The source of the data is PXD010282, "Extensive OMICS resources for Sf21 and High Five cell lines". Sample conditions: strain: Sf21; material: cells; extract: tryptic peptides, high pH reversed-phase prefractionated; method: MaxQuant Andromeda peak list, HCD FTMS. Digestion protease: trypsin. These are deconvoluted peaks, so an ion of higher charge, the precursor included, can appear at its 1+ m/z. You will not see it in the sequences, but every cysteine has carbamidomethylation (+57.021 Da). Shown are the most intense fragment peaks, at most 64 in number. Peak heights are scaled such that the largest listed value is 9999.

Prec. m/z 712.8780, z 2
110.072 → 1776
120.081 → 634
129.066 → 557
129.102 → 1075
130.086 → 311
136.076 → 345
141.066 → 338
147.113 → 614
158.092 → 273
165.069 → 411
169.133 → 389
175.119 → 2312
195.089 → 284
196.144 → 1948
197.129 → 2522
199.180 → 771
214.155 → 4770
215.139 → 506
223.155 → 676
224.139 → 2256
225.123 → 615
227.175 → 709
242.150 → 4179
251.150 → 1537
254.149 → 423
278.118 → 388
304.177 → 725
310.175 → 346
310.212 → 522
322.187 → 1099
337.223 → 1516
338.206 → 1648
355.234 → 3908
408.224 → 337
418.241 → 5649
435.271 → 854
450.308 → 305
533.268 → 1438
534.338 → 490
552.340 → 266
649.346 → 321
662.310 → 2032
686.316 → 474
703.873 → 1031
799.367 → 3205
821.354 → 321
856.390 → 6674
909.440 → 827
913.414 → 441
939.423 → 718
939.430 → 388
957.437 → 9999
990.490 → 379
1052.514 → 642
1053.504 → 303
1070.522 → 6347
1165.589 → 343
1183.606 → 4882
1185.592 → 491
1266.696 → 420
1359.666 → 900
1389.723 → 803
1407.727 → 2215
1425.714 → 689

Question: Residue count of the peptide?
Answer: The peptide has 13 residues.

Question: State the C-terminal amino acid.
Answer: R (arginine).

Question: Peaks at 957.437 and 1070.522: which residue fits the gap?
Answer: The spacing comes out at 113.085. That corresponds to leucine or isoleucine (L/I), residue mass 113.084.

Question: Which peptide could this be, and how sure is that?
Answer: QLLLTGHEDGSVR
Assignment confidence: confident
Alternative assignments: nothing close

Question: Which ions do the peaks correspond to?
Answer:
| m/z | ion |
|---|---|
| 957.437 | y(9) |
| 856.390 | y(8) |
| 1070.522 | y(10) |
| 418.241 | y(4) |
| 1183.606 | y(11) |
| 214.155 | a(2) |
| 242.150 | b(2) |
| 355.234 | b(3) |
| 799.367 | y(7) |
| 197.129 | internal LT-H2O |
| 175.119 | y(1) |
| 224.139 | b(2)-H2O |
| 662.310 | y(6) |
| 110.072 | H immonium |
| 338.206 | b(3)-NH3 |
| 337.223 | b(3)-H2O |
| 533.268 | y(5) |
| 703.873 | p-H2O^2+ |
| 199.180 | internal LL-CO |
| 227.175 | internal LL |
| 1052.514 | y(10)-H2O |
| 225.123 | b(2)-NH3 |
| 215.139 | internal LT |
| 939.430 | y(9)-H2O |
| 990.490 | b(9)-NH3 |
| 1165.589 | y(11)-H2O |
| 450.308 | b(4)-H2O |
| 1053.504 | y(10)-NH3 |
| 195.089 | internal GH |
| 158.092 | y(1)-NH3 |
| 552.340 | b(5)-NH3 |

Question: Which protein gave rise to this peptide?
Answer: SFRICE_005606 (SFRICE_005606, A0A2H1VVV8, Spodoptera frugiperda), residues 359 to 371; number of other genes with the same peptide: 3.